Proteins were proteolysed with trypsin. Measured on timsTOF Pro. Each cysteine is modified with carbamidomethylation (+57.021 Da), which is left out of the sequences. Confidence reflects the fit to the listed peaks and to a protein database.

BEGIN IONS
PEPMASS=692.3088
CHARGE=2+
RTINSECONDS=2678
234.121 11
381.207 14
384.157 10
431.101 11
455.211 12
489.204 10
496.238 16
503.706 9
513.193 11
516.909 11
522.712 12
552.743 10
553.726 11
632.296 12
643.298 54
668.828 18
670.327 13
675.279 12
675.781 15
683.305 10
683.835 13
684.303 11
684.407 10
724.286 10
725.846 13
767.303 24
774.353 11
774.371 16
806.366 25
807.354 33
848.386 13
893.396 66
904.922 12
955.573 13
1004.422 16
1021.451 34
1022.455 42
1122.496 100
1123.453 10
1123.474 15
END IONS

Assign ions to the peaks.
381.207 (y3 +FSK); 496.238 (y4 +D); 643.298 (y5 +F); 806.366 (y6 +Y); 893.396 (y7 +S); 1021.451 (y8 +Q); 1122.496 (y9 +T); 1004.422 (y8-NH3); 552.743 (y9-H2O^2+); 724.286 (b6-NH3); 234.121 (a2); 683.305 (precursor-H2O^2+); 513.193 (internal SYFD); 1022.455 (y8 iso1)

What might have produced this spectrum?
NFTQSYFDFSK
How sure: very high, 99%
Also possible: none found